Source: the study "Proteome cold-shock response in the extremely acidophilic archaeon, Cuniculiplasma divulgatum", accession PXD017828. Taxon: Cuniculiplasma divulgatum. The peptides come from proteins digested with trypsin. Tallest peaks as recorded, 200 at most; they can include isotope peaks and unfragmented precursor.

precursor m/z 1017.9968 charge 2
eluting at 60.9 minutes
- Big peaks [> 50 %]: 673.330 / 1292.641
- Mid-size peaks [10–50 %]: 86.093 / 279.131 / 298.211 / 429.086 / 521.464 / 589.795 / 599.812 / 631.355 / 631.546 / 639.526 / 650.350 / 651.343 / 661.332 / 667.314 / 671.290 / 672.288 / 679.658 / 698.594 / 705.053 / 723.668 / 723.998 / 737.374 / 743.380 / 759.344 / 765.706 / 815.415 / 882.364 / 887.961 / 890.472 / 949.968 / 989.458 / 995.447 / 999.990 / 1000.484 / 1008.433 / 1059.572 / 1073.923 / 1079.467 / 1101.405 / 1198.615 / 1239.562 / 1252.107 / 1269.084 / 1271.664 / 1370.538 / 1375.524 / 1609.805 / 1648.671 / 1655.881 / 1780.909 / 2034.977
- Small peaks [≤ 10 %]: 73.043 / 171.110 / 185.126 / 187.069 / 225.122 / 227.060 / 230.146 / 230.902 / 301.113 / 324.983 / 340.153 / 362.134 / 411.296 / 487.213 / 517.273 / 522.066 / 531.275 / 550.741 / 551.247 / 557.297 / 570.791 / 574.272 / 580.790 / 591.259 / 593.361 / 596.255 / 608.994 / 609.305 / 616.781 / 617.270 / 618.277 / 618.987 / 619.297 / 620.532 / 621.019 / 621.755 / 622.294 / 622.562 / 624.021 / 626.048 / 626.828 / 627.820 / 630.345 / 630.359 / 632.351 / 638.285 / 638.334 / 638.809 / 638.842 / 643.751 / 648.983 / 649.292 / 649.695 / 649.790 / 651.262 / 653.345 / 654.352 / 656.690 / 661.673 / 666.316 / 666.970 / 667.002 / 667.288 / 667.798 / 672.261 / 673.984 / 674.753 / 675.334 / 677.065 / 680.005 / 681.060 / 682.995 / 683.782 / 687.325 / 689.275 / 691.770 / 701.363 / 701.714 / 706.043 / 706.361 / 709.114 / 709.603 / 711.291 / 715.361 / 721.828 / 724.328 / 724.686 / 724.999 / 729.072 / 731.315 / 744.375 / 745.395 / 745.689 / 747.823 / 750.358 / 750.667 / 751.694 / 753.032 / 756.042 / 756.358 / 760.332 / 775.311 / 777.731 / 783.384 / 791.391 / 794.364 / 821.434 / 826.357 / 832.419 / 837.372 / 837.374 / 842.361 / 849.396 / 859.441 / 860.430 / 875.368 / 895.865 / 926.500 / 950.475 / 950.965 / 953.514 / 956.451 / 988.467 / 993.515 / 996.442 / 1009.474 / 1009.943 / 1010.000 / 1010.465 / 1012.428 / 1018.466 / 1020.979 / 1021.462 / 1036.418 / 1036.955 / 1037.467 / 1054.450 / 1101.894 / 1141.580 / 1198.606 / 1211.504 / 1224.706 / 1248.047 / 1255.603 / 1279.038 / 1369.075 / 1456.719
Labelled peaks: 2034.977 = precursor | 599.812 = y10^2+ | 837.374 = b8 | 1456.719 = y13 | 1198.606 = y10 | 1009.474 = precursor-17^2+ | 649.292 = b6-17 | 988.467 = y8 | 666.316 = b6 | 745.395 = y6 | 859.441 = y7 | 362.134 = b3-17 | 630.359 = y5
Top hit: SQYSLSGNPLENDDNILR (0.60) or something unlisted (0.40)